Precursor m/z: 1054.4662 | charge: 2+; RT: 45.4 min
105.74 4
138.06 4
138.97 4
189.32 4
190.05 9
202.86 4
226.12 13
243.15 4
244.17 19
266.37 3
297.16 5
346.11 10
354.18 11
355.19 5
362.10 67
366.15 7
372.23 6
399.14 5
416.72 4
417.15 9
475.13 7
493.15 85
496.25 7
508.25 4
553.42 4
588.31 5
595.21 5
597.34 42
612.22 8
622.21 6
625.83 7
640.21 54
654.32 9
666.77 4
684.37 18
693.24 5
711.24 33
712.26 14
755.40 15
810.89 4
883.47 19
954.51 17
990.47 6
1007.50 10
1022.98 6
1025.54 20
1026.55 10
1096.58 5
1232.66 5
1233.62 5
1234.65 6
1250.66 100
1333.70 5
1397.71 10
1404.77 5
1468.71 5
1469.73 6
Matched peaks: 244.17 [y2]; 372.23 [y3]; 597.34 [y5]; 684.37 [y6]; 755.40 [y7]; 883.47 [y9]; 954.51 [y10]; 1025.54 [y11]; 1096.58 [y12]; 1250.66 [y14]; 625.83 [y14 2+]; 1468.71 [y16]; 190.05 [b1]; 362.10 [b3]; 493.15 [b4]; 640.21 [b5]; 711.24 [b6]; 355.19 [y3-NH3]; 1232.66 [y14-H2O]; 1233.62 [y14-NH3]; 1333.70 [y15-CH4SO]; 475.13 [b4-H2O]; 622.21 [b5-H2O]; 693.24 [b6-H2O]; 612.22 [a5]; 226.12 [int PQ]; 297.16 [int PGAA]; 354.18 [int PQQ]; 366.15 [int FAM(+15.99)]; 1469.73 [y16 isotope]
Suggested sequence: (+42.01)-M(+15.99)DGMFAM(+15.99)PGAAAGAASPQQPK (prob. 98%)
Modified residues: acetylation on the N-terminus, oxidation on M1 and oxidation on M7; Molecular formula: C88H138N24O30S3; Monoisotopic mass: 2106.9173 Da; Intensity explained: 79%; Source protein: Mitochondrial import receptor subunit TOM6 (TOM6, P33448); Species: Saccharomyces cerevisiae

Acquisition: Biological source: Saccharomyces cerevisiae. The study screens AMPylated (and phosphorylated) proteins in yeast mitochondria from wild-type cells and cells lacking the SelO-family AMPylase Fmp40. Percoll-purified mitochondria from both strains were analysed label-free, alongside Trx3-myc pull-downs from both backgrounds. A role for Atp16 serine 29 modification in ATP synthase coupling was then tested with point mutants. Experimental condition: material: mitochondria; genotype: fmp40 deletion; method: Orbitrap Exploris 480, DDA positive mode. The proteins were cleaved with trypsin. Fragmentation was carried out by HCD.